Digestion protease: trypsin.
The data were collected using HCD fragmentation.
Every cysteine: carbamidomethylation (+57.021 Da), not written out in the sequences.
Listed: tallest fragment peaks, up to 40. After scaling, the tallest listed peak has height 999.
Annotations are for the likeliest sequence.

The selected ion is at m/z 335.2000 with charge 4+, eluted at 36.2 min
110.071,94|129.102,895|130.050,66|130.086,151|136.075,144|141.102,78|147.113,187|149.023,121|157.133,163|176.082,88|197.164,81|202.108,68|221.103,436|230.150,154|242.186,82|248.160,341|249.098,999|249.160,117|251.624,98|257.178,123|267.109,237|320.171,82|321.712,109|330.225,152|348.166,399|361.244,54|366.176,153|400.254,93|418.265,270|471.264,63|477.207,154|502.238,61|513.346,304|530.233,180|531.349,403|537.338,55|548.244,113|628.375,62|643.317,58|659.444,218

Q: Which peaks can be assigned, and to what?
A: y1 +K 147.113, y2 +T 248.160, y3 +L 361.244, y4 +G 418.265, y5 +I 531.349, y6 +K 659.444, y6(2+) 330.225, b2 +EH 267.109, b3 +V 366.176, y1-H2O 129.102, y1-NH3 130.086, y2-H2O 230.150, y4-H2O 400.254, y6-NH3(2+) 321.712, b2-H2O 249.098, b3-H2O 348.166, b4-H2O 477.207, b5-H2O 548.244, internal-IK 242.186, imm(H) 110.071

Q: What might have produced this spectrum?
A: EHVEAIKIGLTK (prob. 99%)

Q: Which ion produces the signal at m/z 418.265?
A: Ion: y4. m/z: 418.265. Corresponds to the last 4 residues (GLTK), charge 1+.

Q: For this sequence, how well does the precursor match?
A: Error -0.4 ppm vs. calculated m/z 335.2001.

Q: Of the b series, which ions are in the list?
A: b2 and b3.